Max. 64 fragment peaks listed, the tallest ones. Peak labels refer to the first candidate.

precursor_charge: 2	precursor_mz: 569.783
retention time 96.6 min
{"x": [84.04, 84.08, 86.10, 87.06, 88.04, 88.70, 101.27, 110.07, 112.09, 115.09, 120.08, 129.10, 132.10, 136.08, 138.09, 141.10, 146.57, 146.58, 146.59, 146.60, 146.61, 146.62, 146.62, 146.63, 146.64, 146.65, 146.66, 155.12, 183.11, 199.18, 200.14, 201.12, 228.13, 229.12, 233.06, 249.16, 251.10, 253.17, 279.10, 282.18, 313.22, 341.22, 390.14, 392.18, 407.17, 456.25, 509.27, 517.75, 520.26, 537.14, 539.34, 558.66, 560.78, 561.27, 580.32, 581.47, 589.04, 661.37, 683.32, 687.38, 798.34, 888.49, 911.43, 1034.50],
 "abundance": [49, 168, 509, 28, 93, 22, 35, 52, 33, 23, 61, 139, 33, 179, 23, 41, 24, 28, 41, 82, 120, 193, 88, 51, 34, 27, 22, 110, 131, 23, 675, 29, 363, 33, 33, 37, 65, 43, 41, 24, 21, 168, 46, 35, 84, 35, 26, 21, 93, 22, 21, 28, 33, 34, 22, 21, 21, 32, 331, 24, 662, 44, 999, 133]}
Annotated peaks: 911.43 is y7; 200.14 is a2; 798.34 is y6; 86.10 is imm(L/I); 228.13 is b2; 683.32 is y5; 136.08 is imm(Y); 341.22 is b3; 88.04 is imm(D); 520.26 is y4; 407.17 is y3; 251.10 is internal DY-CO; 84.04 is imm(E-H2O); 390.14 is y3-NH3; 888.49 is b7; 279.10 is internal DY; 392.18 is internal LDY; 456.25 is b4; 561.27 is prec-NH3++; 560.78 is prec-H2O++; 233.06 is y2-H2O; 229.12 is internal LD; 112.09 is imm(R-NH3); 201.12 is internal LD-CO; 87.06 is a1; 509.27 is b8++; 313.22 is a3
Ranking:
1) NLLDYLREC: very high, 99%
PTMs: none
Formula: C49H79N13O16S
Theoretical neutral mass: 1137.5488 Da
Share of listed intensity explained: 70%
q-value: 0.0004
Neutral mass: 1137.551 Da
Order not fixed by the main ion series: N1-L2

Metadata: Biological source: Homo sapiens. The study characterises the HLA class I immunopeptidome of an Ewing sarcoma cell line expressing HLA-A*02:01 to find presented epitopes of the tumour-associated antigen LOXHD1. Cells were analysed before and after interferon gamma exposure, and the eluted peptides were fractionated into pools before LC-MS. Sample conditions: run type: fraction series; strain: SK-N-MC expressing HLA-A*02:01; material: cells; health: Ewing sarcoma; treatment: interferon gamma; dose: 100 IU/mL; time: 24 h; extract: HLA class I peptides (bb7.2 immunoprecipitation); fraction: 7. Protease: none. The instrument was Orbitrap Fusion, and the fragmentation method was HCD.